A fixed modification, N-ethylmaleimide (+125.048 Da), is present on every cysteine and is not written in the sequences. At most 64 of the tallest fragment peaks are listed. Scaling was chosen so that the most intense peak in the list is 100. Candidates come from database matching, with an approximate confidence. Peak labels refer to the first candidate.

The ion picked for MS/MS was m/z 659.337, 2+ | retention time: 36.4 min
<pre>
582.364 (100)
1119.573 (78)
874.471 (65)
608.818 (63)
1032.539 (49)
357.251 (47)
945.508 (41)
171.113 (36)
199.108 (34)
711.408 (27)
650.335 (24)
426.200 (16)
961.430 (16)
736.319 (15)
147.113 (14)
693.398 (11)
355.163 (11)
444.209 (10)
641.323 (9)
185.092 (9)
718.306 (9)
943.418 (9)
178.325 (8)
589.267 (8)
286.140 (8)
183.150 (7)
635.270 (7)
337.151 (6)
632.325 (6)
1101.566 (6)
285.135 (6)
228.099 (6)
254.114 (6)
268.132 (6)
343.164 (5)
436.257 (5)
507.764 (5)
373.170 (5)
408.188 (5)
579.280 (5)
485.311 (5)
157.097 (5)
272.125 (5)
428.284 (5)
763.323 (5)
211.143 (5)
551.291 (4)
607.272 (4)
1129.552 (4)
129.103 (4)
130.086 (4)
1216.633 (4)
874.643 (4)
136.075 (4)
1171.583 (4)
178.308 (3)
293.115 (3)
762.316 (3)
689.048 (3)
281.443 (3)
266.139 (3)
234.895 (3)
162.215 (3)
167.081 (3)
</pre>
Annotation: 147.113 y1, 357.251 y3, 428.284 y4, 485.311 y5, 582.364 y6, 711.408 y7, 874.471 y8, 945.508 y9, 1032.539 y10, 1119.573 y11, 1216.633 y12, 608.818 y12^2, 199.108 b2, 286.140 b3, 373.170 b4, 444.209 b5, 607.272 b6, 736.319 b7, 961.430 b10, 129.103 y1-18, 130.086 y1-17, 693.398 y7-18, 507.764 y10-18^2, 1101.566 y11-18, 551.291 y11-18^2, 268.132 b3-18, 355.163 b4-18, 426.200 b5-18, 589.267 b6-18, 718.306 b7-18, 943.418 b10-18, 171.113 a2, 579.280 a6, 650.335 p-18^2, 157.097 PS-28 internal, 167.081 PS-18 internal, 183.150 PI-28 internal, 185.092 PS internal, 211.143 PI internal, 254.114 PSS-18 internal, 272.125 PSS internal, 293.115 YE internal, 343.164 PSSA internal, 436.257 PGAPI internal, 635.270 PSSAYE internal, 136.075 immonium Y
Rank 1: TPSSAYEPGAPIK
Confidence: confident
Lower-ranked matches: -
Modifications: none; Formula: C59H92N14O20; Calculated monoisotopic mass: 1316.6612 Da; Explained intensity: 91%; Bond coverage: 11 of 12; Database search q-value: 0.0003; Measured neutral mass: 1316.659 Da; Order not fixed by the main ion series: P11-I12

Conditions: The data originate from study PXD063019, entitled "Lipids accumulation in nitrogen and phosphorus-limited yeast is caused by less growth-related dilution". Species in the dataset: Yarrowia lipolytica and Rhodotorula toruloides. Conditions of this sample: strain: IFO0880; material: cells; method: label-free data-dependent acquisition, Orbitrap Fusion Lumos. The protease here was trypsin. Spectra were acquired by HCD fragmentation.